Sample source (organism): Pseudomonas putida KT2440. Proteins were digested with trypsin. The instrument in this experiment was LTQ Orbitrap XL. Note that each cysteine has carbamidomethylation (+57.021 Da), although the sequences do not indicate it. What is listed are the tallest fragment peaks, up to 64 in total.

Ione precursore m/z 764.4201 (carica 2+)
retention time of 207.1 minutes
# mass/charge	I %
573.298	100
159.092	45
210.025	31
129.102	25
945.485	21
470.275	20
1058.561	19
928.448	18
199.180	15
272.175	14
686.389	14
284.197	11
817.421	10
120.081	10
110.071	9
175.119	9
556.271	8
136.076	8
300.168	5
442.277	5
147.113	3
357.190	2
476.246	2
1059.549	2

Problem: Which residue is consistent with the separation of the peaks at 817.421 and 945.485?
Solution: Gap of 128.064 observed, consistent with residue mass 128.059 for glutamine (Q).

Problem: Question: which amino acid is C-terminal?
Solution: K (lysine).

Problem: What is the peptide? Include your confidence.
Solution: LGLWIQMIPSQNK, firm, 99%

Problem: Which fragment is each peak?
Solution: 147.113 [y1], 476.246 [y4], 573.298 [y5], 686.389 [y6], 817.421 [y7], 945.485 [y8], 1058.561 [y9], 284.197 [b3], 470.275 [b4], 129.102 [y1-18], 556.271 [y5-17], 928.448 [y8-17], 442.277 [a4], 272.175 [internal-LW-28], 300.168 [internal-LW], 357.190 [internal-GLW], 159.092 [imm. W]

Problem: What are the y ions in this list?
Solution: y1, y4, y5, y6, y7, y8 and y9.

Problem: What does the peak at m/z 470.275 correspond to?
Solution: The ion observed at m/z 470.275 is b4. It represents the first 4 residues (LGLW), charge 1+.

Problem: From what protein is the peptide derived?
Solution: Quinate dehydrogenase (Quinone) (quiA, Q88GZ6), residues 625 to 637.

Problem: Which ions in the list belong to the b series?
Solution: b3 and b4.